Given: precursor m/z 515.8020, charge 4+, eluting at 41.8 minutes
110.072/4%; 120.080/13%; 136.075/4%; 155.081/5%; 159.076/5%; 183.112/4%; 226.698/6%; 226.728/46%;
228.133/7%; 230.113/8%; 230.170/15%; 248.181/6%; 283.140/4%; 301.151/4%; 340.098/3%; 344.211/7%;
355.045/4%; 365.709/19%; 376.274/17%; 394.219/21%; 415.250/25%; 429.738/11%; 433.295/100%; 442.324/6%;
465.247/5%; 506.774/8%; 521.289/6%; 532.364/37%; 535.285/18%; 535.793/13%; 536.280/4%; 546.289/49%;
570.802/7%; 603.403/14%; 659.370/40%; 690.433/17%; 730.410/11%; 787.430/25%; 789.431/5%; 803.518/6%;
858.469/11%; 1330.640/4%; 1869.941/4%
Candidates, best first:
1. (+229.16)-NAMLAGAATGAVLSAVGK(+229.16), very strong, 99%
Mods: a TMT 6/10/11-plex tag on the N-terminus and a TMT 6/10/11-plex tag on K18
Theoretical neutral mass: 2059.1865 Da
Precursor error: -3.7 ppm
Bond coverage: 13 of 17
Taxon: Arabidopsis thaliana
Order not shown by the fragments: A8-V12
Peak identities: y_1 = 376.274, y_2 = 433.295, y_3 = 532.364, y_4 = 603.403, y_5 = 690.433, y_6 = 803.518, b_1 = 344.211, b_2 = 415.250, b_3 = 546.289, b_4 = 659.370, b_5 = 730.410, b_6 = 787.430, b_7 = 858.469, TG internal = 159.076, GAV internal = 228.133, ATG internal = 230.113, GAAT internal = 301.151, tag ion = 230.170

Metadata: Organism: Arabidopsis thaliana. Protease for the digest: trypsin. MS instrument: Q Exactive | fragmentation: HCD.